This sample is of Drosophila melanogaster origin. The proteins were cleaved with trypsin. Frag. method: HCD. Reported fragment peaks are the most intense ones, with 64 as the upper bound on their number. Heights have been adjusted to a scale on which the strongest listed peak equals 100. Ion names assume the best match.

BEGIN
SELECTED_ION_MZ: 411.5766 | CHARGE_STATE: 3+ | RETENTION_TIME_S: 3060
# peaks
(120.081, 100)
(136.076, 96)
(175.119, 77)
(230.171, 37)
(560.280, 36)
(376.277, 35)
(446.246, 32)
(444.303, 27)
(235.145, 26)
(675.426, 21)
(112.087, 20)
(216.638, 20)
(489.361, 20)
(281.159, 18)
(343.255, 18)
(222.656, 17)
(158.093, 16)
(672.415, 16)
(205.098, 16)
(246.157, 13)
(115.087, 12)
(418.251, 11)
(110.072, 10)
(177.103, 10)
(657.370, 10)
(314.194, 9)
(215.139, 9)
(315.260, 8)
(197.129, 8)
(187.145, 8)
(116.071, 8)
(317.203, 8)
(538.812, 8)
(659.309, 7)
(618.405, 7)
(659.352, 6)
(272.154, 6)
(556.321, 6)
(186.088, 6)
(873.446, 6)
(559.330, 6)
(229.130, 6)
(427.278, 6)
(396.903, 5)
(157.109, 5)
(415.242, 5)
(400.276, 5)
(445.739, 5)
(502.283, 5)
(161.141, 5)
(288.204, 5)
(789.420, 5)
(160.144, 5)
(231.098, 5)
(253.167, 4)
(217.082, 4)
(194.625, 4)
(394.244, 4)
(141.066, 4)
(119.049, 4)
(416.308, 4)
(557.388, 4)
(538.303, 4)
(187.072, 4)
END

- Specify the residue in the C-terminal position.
  Arginine [R].

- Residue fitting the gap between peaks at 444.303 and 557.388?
  Delta = 113.085; match: leucine or isoleucine (L/I) (residue mass 113.084).

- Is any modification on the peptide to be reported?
  Yes. Modification list: a TMT 6/10/11-plex tag on the N-terminus.

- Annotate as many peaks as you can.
  175.119: y1, 216.638: y3^2+, 281.159: y4^2+, 789.420: y6, 445.739: y7^2+, 343.255: b1, 444.303: b2, 557.388: b3, 672.415: b4, 157.109: y1-H2O, 158.093: y1-NH3, 314.194: y2-NH3, 415.242: y3-NH3, 272.154: y4-H2O^2+, 659.309: y5-NH3, 873.446: y7-NH3, 315.260: a1, 416.308: a2, 112.087: imm. R-NH3, 230.171: whole tag

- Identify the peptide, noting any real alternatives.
  [TMT6plex]-LTLDETRR, probability 99%

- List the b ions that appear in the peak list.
  b1, b2, b3 and b4.

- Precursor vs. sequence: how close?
  The m/z should be 411.5769 in theory, so the error is -0.6 ppm.

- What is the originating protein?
  RNA helicase (l(2)37Cb, Q9VIZ3), residues 243 to 250.